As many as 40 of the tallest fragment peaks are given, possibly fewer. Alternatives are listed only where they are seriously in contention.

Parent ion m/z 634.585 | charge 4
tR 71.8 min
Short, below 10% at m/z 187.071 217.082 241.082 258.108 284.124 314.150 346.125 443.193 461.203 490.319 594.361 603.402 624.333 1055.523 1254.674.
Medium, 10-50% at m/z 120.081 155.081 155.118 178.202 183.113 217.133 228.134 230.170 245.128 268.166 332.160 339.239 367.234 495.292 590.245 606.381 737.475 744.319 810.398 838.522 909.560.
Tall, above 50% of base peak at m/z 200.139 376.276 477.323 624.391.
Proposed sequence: NLPGLVQEGEPFSEEATLFTK(tmt)
How sure: high, 99%
Mods: a TMT 6/10/11-plex tag on K21
Monoisotopic mass: 2534.3107 Da
Intensity explained: 81%
Bonds covered: 10 of 20
Measured neutral mass: 2534.311 Da
Interpreted peaks:
Imm-F: 120.081
internal-PG: 155.081
internal-EG: 187.071
a2: 200.139
internal-SE: 217.082
internal-PF-CO: 217.133
b2: 228.134
tag ion: 230.170
internal-PF: 245.128
internal-QE: 258.108
internal-LPG: 268.166
internal-GEP: 284.124
internal-PFS-H2O: 314.150
internal-PFS: 332.160
internal-SEE: 346.125
internal-PGLV: 367.234
y1: 376.276
internal-EPFS: 461.203
y2: 477.323
b5: 495.292
internal-PFSEE: 590.245
b6: 594.361
y3-H2O: 606.381
internal-PGLVQE: 624.333
y3: 624.391
y4: 737.475
y5: 838.522
y6: 909.560
y9: 1254.674

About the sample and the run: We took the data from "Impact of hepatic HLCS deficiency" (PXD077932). Material from Mus musculus was analysed. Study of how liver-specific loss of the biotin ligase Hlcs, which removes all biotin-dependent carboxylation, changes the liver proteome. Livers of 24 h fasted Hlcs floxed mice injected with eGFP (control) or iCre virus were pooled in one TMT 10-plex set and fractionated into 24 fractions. Conditions of this sample: run type: fraction series; material: liver; genotype: Hlcs floxed; time: 24 h fasted; tmt mix: eGFP-injected control and iCre-injected Hlcs liver knockout; fraction: 15. Proteins were cut into peptides with trypsin. The fragmentation method was HCD, and the measurements were made on Orbitrap Fusion Lumos.